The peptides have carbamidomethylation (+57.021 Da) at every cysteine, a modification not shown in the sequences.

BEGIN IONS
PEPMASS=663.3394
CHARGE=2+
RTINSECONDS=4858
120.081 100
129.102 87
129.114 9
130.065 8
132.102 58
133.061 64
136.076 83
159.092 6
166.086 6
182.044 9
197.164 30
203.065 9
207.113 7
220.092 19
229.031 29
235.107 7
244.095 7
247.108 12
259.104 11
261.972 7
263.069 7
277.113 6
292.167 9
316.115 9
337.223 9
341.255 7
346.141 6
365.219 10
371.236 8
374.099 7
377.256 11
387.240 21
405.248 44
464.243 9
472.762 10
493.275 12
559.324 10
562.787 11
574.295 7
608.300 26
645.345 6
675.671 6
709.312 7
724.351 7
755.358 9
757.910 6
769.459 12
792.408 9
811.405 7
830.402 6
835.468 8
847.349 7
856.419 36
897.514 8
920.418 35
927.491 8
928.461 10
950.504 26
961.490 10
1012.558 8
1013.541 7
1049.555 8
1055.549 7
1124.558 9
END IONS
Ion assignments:
120.081 → Imm-F
133.061 → y1
203.065 → y2-NH3
220.092 → y2
259.104 → y3-H2O
277.113 → y3
316.115 → internal AED
341.255 → b3
835.468 → b7
950.504 → b8
1049.555 → b9
Putative peptide: KLVFFAEDVGSN (0.99)
Modifications: none
Chemical formula: C61H92N14O19
Calculated monoisotopic mass: 1324.6663 Da
Explained intensity: 25%
Organism: Homo sapiens
Observed mass: 1324.664 Da
Order not fixed by the main ion series: K1-V3, F4-E7

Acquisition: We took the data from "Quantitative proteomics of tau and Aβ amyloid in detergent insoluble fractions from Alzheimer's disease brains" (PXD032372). In terms of species, the sample is from Homo sapiens. Experimental condition: material: frontal cortex; clinical group: Alzheimer's disease. Digestion was done with Lys-N. Instrument: Orbitrap Eclipse, HCD.